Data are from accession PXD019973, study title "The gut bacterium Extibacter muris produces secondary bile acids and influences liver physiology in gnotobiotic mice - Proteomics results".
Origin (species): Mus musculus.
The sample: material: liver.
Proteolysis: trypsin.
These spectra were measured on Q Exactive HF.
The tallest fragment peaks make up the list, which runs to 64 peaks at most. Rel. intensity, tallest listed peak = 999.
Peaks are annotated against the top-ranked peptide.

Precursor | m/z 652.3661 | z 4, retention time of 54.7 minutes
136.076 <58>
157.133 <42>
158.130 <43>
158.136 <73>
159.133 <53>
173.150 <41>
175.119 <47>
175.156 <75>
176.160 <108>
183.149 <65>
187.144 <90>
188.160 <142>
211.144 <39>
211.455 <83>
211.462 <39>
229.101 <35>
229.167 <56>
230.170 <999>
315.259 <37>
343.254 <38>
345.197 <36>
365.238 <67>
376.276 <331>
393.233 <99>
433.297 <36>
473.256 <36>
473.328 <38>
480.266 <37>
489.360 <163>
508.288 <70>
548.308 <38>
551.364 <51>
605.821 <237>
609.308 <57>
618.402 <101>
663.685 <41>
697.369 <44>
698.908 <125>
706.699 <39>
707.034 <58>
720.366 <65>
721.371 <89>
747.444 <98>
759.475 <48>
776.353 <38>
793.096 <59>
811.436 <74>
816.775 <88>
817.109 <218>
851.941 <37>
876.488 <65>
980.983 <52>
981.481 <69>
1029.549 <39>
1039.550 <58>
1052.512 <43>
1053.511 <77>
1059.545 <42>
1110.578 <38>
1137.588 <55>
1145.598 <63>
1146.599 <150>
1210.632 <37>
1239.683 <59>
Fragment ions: 376.276 [y1], 489.360 [y2], 618.402 [y3], 747.444 [y4], 876.488 [y5], 1039.550 [y6], 698.908 [y7++], 393.233 [b1], 480.266 [b2], 609.308 [b3], 548.308 [b5++], 1210.632 [b6], 605.821 [b6++], 663.685 [b10+++], 1059.545 [b11++], 706.699 [b11+++], 365.238 [a1], 136.076 [immonium Y], 230.170 [cleaved tag], 707.034 [b11+++ isotope]
Likeliest peptide: (+229.16)-YSEK(+229.16)EDK(+229.16)YEEEIK(+229.16)
Estimated confidence: very high
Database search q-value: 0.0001
Protein match: Tropomyosin alpha-4 chain (Tpm4, Q6IRU2)
Location: 178-190
Observed mass: 2605.435 Da